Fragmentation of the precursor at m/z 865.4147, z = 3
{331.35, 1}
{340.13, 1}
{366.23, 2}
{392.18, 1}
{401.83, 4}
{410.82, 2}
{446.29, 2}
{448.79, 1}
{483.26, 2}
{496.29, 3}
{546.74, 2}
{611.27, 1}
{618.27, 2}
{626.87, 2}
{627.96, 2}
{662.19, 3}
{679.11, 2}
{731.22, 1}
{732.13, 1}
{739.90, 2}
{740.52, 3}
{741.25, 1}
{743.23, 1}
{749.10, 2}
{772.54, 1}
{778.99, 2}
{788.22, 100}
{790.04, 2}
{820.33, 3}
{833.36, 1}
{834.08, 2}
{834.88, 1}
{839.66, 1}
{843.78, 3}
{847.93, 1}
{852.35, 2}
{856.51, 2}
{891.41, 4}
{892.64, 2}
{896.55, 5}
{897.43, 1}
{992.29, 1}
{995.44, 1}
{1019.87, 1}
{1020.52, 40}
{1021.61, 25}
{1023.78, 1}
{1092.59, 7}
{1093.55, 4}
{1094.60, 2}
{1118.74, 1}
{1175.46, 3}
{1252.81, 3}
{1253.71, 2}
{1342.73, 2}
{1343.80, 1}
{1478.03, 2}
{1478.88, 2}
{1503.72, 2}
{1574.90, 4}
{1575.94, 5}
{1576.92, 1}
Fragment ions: y4 at 496.29, y6 at 740.52, y8 at 896.55, y10 at 1092.59, y10++ at 546.74, y11 at 1252.81, y11++ at 626.87, y15 at 1574.90, y15++ at 788.22, b7 at 820.33, b8 at 891.41, b9 at 1020.52, y15-H2O++ at 778.99, y8 isotope at 897.43, b9 isotope at 1021.61, y10 isotope at 1093.55, y11 isotope at 1253.71
Assignment: (tmt)-SGC(cam)GASAAEPPGAC(cam)PVGVEDHIAR (confident)
Modifications: a TMT 6/10/11-plex tag on the N-terminus, carbamidomethylation on C3 and carbamidomethylation on C14
Chemical formula: C104[13C]4H173N32[15N]O37S2
Precursor error: +0.3 ppm
Source protein: D-serine dehydratase (PAPYR_1304, A0ABQ8UX33)
Protein positions: 288-311
Taxon: Paratrimastix pyriformis
Observed mass: 2593.222 Da

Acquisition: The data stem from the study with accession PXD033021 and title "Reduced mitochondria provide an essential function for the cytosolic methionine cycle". Origin (species): Paratrimastix pyriformis. Sample conditions: material: cells; tmt channels: differential centrifugation subcellular fractions (LOPIT). Cleaved with trypsin. The spectra come from Orbitrap Fusion, and fragmentation was by CID. Expect fragment mass errors of up to 0.5 m/z.